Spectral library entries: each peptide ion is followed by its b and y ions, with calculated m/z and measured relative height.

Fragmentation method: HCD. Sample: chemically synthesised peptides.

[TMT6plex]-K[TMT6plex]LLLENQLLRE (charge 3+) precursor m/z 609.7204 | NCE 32
148.060 6 y1
294.218 23 b1^2+
304.162 9 y2
350.760 48 b2^2+
407.302 100 b3^2+
417.246 7 y3
463.844 50 b4^2+
528.365 55 b5^2+
530.330 10 y4
585.387 28 b6^2+
587.428 5 b1
649.416 68 b7^2+
658.388 7 y5
705.958 31 b8^2+
762.500 11 b9^2+
772.431 27 y6
813.596 4 b3
901.474 25 y7
1014.558 27 y8
1127.642 9 y9
1240.726 9 y10

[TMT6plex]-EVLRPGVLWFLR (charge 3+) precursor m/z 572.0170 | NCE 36
175.119 10 y1
359.213 2 b1
364.237 8 b4^2+
435.271 2 y3
458.281 5 b2
494.292 1 y8^2+
547.350 4 b8^2+
571.365 3 b3
572.343 100 y9^2+
621.351 4 y4
640.390 9 b9^2+
678.419 3 y11^2+
713.924 10 b10^2+
734.435 5 y5
770.466 4 b11^2+
833.503 1 y6
890.525 2 y7
987.577 11 y8

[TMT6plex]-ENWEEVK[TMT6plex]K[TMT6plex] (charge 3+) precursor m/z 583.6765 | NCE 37
359.213 65 b1
367.270 16 y2^2+
376.276 86 y1
416.805 67 y3^2+
473.256 47 b2
481.326 61 y4^2+
545.847 39 y5^2+
638.887 48 y6^2+
659.335 31 b3
687.377 51 b7^2+
695.908 100 y7^2+
733.534 21 y2
832.602 10 y3
917.420 58 b5
961.645 10 y4
1016.489 32 b6
1090.687 11 y5

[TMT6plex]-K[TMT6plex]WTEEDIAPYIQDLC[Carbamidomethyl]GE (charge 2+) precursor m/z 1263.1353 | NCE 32
148.060 1 y1
205.082 1 y2
365.113 38 y3
478.197 6 y4
587.428 24 b1
593.224 3 y5
716.398 100 b8^2+
721.282 11 y6
764.924 20 b9^2+
773.507 8 b2
834.366 3 y7
846.456 32 b10^2+
874.555 6 b3
902.998 10 b11^2+
967.027 6 b12^2+
1003.598 9 b4
1024.541 24 b13^2+
1081.083 3 b14^2+
1094.482 16 y9
1132.640 9 b5
1165.519 3 y10
1247.667 49 b6
1360.751 29 b7
1431.788 52 b8
1691.905 3 b10
1804.989 1 b11

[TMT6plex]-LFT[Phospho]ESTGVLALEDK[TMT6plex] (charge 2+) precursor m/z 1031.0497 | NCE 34
343.254 68 b1
376.276 100 y1
490.323 20 b2
491.303 14 y2
620.345 10 y3
733.429 11 y4
804.466 11 y5
887.411 2 b5
917.551 14 y6
1073.640 8 y8
1144.549 3 b8
1174.688 5 y9
1261.720 9 y10
1390.763 6 y11

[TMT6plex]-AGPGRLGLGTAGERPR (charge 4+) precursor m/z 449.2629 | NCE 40
175.119 90 y1
214.640 26 y3^2+
272.172 67 y2
301.207 32 b1
334.706 29 b5^2+
343.191 14 y6^2+
358.229 100 b2
391.248 7 b6^2+
393.714 11 y7^2+
419.758 61 b7^2+
422.225 27 y8^2+
428.273 12 y3
455.282 9 b3
476.301 23 b8^2+
478.767 20 y9^2+
504.811 65 b9^2+
507.278 63 y10^2+
508.293 13 b14^3+
512.303 29 b4
540.644 7 b15^3+
555.335 29 b10^2+
563.820 35 y11^2+
590.854 8 b11^2+
614.337 17 y5
619.364 8 b12^2+
670.381 6 y13^2+
685.374 10 y6
747.418 10 y15^2+
843.443 10 y8

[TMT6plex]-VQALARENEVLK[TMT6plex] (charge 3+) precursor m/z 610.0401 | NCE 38
329.239 47 b1
376.276 83 y1
434.782 17 b6^2+
457.297 28 b2
489.360 100 y2
499.303 8 b7^2+
528.334 42 b3
556.325 11 b8^2+
558.832 3 y7^2+
588.428 47 y3
620.846 44 b9^2+
641.418 42 b4
650.893 8 y9^2+
670.380 17 b10^2+
686.411 11 y10^2+
712.456 31 b5
717.471 14 y4
726.922 14 b11^2+
750.441 42 y11^2+
831.514 19 y5
960.556 11 y6

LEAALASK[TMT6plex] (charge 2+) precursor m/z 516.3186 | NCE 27
243.134 29 b2
314.171 31 b3
324.218 5 y4^2+
376.276 19 y1
385.208 36 b4
395.255 3 y6^2+
463.308 69 y2
498.292 13 b5
534.345 100 y3
569.329 6 b6
647.429 41 y4
656.361 1 b7
718.466 15 y5
789.503 20 y6

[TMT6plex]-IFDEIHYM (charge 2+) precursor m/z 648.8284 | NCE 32
150.058 1 y1
313.122 9 y2
343.254 4 b1
450.181 12 y3
490.323 2 b2
492.771 36 b6^2+
563.265 2 y4
574.303 7 b7^2+
605.350 17 b3
734.392 63 b4
847.476 100 b5
984.535 8 b6

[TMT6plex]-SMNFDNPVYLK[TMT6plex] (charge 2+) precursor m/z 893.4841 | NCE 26
317.202 16 b1
376.276 60 y1
448.243 17 b2
489.360 32 y2
562.286 17 b3
652.423 41 y3
709.354 15 b4
751.492 4 y4
824.381 100 b5
848.544 45 y5
938.424 47 b6
962.587 74 y6
1035.477 7 b7
1077.614 16 y7
1134.545 24 b8
1224.683 10 y8
1297.608 19 b9
1338.725 10 y9
1410.693 21 b10
1469.766 6 y10